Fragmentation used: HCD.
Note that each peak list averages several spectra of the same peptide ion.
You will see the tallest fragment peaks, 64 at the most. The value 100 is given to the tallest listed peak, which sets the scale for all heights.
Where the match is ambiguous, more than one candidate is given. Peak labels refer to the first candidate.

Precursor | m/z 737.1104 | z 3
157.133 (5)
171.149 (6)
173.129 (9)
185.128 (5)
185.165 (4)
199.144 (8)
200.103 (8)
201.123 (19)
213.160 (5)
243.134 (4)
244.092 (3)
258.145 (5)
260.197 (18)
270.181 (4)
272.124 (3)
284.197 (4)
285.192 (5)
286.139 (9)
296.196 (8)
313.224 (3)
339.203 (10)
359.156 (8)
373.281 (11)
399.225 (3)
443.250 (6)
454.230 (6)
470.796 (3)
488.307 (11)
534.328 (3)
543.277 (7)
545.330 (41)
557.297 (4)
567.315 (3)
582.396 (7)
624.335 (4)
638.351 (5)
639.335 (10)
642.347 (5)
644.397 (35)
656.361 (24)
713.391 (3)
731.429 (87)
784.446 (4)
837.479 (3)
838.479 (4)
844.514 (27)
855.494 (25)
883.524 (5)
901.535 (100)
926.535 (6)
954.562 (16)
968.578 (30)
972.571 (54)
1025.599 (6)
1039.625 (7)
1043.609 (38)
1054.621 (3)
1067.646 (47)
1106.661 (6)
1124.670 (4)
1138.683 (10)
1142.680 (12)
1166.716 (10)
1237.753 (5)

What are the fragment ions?
260.197 -> y2 +IK | 373.281 -> y3 +I | 488.307 -> y4 +D | 545.330 -> y5 +G | 644.397 -> y6 +V | 731.429 -> y7 +S | 844.514 -> y8 +L | 901.535 -> y9 +G | 972.571 -> y10 +A | 1043.609 -> y11 +A | 1142.680 -> y12 +V | 201.123 -> b2 +LS | 443.250 -> b4 +LE | 557.297 -> b5 +N | 656.361 -> b6 +V | 855.494 -> b8 +KA | 968.578 -> b9 +I | 1067.646 -> b10 +V | 534.328 -> b10^2+ | 1166.716 -> b11 +V | 1237.753 -> b12 +A | 883.524 -> y9-H2O | 954.562 -> y10-H2O | 1025.599 -> y11-H2O | 1124.670 -> y12-H2O | 296.196 -> b3-H2O | 638.351 -> b6-H2O | 639.335 -> b6-NH3 | 837.479 -> b8-H2O | 173.129 -> a2 | 157.133 -> internal AI-CO | 171.149 -> internal VV-CO | 185.128 -> internal AI | 185.165 -> internal IV-CO | 199.144 -> internal VV | 200.103 -> internal AAG | 213.160 -> internal IV | 243.134 -> internal LE | 244.092 -> internal EN | 258.145 -> internal GLS | 270.181 -> internal VVA | 272.124 -> internal VGD | 284.197 -> internal AIV | 286.139 -> internal GDI | 313.224 -> internal KAI | 359.156 -> internal SVGD | 399.225 -> internal GDII

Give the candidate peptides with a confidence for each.
LSLENVKAIVVAAGLSVGDIIK, probability 99%

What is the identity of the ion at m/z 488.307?
The signal at m/z 488.307 corresponds to y4, namely the last 4 residues (DIIK), charge 1+.

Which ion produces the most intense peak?
The identity of the m/z 901.535 peak is y9: the last 9 residues (GLSVGDIIK), charge 1+.

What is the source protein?
Putative reactive intermediate deaminase TdcF (tdcF, P0AGL2), residues 52 to 73.